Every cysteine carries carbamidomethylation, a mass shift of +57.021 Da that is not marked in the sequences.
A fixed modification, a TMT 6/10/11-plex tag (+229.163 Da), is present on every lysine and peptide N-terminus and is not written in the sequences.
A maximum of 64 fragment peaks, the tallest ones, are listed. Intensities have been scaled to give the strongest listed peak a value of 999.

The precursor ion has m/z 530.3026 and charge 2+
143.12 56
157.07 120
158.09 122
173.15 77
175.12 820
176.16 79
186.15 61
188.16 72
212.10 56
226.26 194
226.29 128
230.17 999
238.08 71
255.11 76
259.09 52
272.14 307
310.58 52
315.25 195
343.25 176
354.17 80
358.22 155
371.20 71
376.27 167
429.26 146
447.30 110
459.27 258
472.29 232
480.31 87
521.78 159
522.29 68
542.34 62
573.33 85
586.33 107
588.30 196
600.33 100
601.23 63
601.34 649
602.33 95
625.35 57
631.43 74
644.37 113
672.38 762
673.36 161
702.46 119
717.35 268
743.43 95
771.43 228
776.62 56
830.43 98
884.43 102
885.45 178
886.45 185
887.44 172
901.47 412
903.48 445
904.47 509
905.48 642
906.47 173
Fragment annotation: 175.12 [y1], 459.27 [y4], 588.30 [y5], 717.35 [y6], 343.25 [b1], 472.29 [b2], 601.34 [b3], 672.38 [b4], 771.43 [b5], 158.09 [y1-NH3], 272.14 [y2-NH3], 371.20 [y3-NH3], 315.25 [a1], 573.33 [a3], 521.78 [p-NH3++], 230.17 [whole tag]
Candidate: LEEAVNR [98%]
Mods: only the fixed ones
Monoisotopic mass: 1058.5923 Da
Intensity explained: 48%
Bonds covered: 6 of 6
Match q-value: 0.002
Protein: Telomeric repeat-binding factor 2 (TERF2, Q15554)
Position in protein: 90-96
Protein's organism: Homo sapiens
Neutral mass: 1058.591 Da

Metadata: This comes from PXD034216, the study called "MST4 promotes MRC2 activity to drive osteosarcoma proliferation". This one is from Homo sapiens. Sample conditions: strain: SaOS-2; material: osteosarcoma cells; tmt mix: MST4 overexpression and empty vector control, three replicates each. Enzymatic digestion was performed using trypsin. Instrument: Orbitrap Fusion, HCD.